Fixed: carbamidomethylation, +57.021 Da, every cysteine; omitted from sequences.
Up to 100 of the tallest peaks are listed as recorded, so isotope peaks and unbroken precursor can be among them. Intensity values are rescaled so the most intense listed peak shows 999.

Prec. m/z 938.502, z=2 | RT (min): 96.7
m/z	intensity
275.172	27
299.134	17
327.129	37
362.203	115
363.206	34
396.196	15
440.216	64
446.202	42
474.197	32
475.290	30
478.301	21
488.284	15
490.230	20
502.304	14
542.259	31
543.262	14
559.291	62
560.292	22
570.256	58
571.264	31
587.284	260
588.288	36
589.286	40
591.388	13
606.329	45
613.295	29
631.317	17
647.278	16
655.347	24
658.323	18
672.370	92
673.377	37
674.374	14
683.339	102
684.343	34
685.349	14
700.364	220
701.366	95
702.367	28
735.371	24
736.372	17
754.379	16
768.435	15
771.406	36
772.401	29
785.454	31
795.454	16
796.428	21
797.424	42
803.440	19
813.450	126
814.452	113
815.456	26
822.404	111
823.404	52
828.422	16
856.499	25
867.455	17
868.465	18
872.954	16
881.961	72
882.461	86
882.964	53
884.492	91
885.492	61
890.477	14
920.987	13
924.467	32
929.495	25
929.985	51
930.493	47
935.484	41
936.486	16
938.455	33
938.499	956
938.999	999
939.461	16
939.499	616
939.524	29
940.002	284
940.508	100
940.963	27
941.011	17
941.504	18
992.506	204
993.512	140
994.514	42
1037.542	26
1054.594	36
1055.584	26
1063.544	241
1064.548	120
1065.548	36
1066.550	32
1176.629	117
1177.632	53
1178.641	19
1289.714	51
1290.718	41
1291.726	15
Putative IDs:
  LPDNFLIAGLSEMISQK - 0.99
Mods: none
Formula: C84H138N20O26S
Intensity explained: 89%
Cleavages seen: 13 of 16
Residues the ladder does not order: P2-N4, Q16-K17
Peak labels: y2 275.172, internal PDN 327.129, y3 362.203, y3 isotope 363.206, b4 440.216, internal PDNF 474.197, y4 475.290, internal NFLI 488.284, internal DNFL 490.230, a5 559.291, a5 isotope 560.292, b5-NH3 570.256, b5-NH3 isotope 571.264, b5 587.284, b5 isotope 588.288, y5 606.329, a6 672.370, a6 isotope 673.377, a6 2nd isotope 674.374, b6-NH3 683.339, b6-NH3 isotope 684.343, b6-NH3 2nd isotope 685.349, b6 700.364, b6 isotope 701.366, b6 2nd isotope 702.367, y6 735.371, y6 isotope 736.372, a7 785.454, b7-NH3 796.428, b7 813.450, b7 isotope 814.452, b7 2nd isotope 815.456, y7 822.404, y7 isotope 823.404, a8 856.499, b8-NH3 867.455, b8-NH3 isotope 868.465, y16-H2O²⁺ 872.954, y16²⁺ 881.961, y16²⁺ isotope 882.461, y16²⁺ 2nd isotope 882.964, b8 884.492, b8 isotope 885.492, precursor-H2O²⁺ 929.495, precursor-NH3²⁺ 929.985, precursor-NH3²⁺ isotope 930.493, y8 935.484, y8 isotope 936.486, precursor²⁺ 938.499, precursor²⁺ isotope 938.999, precursor²⁺ 2nd isotope 939.499, precursor²⁺ 3rd isotope 940.002, y9 992.506, y9 isotope 993.512, y9 2nd isotope 994.514, b10 1054.594, y10 1063.544, y10 isotope 1064.548, y10 2nd isotope 1065.548, y10 3rd isotope 1066.550, y11 1176.629, y11 isotope 1177.632, y11 2nd isotope 1178.641, y12 1289.714, y12 isotope 1290.718, y12 2nd isotope 1291.726

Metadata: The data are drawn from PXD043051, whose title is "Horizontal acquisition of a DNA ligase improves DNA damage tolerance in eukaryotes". Biological source: Adineta vaga. Digestion of the proteins employed trypsin. The mass spectrometer used for acquisition was timsTOF Pro.